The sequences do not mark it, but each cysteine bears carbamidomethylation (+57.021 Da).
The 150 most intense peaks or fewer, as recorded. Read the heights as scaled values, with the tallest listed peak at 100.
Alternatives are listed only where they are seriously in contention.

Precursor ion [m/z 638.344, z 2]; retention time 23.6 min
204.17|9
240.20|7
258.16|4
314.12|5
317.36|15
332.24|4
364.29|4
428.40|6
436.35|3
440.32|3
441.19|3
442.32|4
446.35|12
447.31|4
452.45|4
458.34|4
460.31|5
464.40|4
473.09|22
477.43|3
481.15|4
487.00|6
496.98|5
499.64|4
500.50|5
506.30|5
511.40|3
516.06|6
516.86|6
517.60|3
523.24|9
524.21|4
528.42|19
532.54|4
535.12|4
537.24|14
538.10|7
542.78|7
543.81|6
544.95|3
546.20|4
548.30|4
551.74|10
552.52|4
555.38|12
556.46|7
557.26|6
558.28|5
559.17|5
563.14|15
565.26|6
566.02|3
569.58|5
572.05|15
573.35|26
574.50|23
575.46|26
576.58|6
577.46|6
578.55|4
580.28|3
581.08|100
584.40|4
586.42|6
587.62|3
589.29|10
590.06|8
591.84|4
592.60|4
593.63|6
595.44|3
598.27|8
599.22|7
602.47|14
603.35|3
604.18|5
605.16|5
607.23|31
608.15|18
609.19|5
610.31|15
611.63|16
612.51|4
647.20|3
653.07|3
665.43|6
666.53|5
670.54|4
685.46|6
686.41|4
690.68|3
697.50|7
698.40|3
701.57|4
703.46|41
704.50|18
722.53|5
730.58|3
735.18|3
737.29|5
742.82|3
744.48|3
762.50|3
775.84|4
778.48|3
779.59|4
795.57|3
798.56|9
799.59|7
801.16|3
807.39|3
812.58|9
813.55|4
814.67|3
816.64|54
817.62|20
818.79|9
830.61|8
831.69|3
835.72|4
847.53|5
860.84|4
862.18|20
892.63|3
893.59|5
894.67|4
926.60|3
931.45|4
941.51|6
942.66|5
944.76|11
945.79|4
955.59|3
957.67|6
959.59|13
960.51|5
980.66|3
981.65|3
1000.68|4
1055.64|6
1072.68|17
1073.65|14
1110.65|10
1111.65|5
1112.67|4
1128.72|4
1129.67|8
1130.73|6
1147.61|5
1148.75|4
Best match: DSEKLKEEIGK
Probability correct: 99%
Alternative assignments: n/a
Monoisotopic mass: 1274.6718 Da; Backbone bonds with an ion: 9 of 10; Protein: Apolipoprotein A-IV (APOA4, P06727); Protein positions: 94-104; Observed mass: 1274.673 Da; Order not fixed by the main ion series: S2-E3
Marked peaks: y10(2+) = 581.08 | y7 = 816.64 | y6 = 703.46 | y5 = 575.46 | b5 = 573.35 | y8(2+) = 473.09 | y7+i = 817.62 | y6+i = 704.50 | b9 = 1072.68 | y3 = 317.36 | y10-H2O(2+) = 572.05 | b8 = 959.59 | b5-H2O = 555.38 | y4 = 446.35 | y8 = 944.76 | b7-H2O = 812.58 | y2 = 204.17 | y7-H2O = 798.56 | b7 = 830.61 | b10 = 1129.67 | b10+i = 1130.73 | y4-H2O = 428.40 | y6-H2O = 685.46 | y5+i = 576.58 | b8+i = 960.51 | b4 = 460.31 | b4-H2O = 442.32 | y4+i = 447.31 | b6 = 701.57 | y8+i = 945.79 | b3 = 332.24 | b7+i = 831.69

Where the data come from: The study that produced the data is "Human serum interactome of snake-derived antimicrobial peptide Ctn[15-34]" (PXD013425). The sample originates from Homo sapiens. Cleaved with trypsin. The fragmentation method was CID, and the measurements were made on LTQ Orbitrap Velos. MS2 resolution: low (0.5 m/z tolerance).